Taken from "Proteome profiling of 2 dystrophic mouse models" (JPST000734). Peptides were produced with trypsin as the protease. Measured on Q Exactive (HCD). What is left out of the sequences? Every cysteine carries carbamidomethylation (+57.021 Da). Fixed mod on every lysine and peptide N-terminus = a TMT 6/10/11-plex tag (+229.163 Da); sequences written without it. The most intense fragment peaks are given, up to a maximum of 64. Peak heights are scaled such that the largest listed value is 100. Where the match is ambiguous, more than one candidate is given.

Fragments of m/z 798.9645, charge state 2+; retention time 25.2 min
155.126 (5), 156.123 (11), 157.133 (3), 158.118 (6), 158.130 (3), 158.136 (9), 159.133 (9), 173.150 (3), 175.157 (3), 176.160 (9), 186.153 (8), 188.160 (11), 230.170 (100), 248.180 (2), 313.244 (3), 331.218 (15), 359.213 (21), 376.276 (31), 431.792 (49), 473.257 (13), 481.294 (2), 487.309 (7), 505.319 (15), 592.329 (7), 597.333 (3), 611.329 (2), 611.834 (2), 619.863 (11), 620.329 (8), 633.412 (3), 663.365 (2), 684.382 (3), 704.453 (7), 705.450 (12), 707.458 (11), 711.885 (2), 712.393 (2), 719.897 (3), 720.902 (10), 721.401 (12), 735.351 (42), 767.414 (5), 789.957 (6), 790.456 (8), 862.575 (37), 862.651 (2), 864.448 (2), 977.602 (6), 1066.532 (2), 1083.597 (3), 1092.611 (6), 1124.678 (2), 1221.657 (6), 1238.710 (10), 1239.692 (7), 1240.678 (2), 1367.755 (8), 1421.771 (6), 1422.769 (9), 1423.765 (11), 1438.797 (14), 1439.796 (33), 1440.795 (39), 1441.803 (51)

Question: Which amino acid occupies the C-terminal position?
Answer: K (lysine).

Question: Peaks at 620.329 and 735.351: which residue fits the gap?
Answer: Gap 115.022: aspartate (D), residue mass 115.027.

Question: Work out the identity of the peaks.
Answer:
230.17,tag ion
735.35,b4
862.58,y3
376.28,y1
359.21,b1
505.32,y2
331.22,a1
473.26,b2
619.86,y6^2
1238.71,y6
790.46,precursor-NH3^2
620.33,b3
592.33,a3
487.31,y2-H2O
1221.66,b6
789.96,precursor-H2O^2
977.60,y4
1092.61,b5
611.83,b6^2 isotope
1124.68,y5
611.33,b6^2

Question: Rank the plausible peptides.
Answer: ENFDKEK [0.99]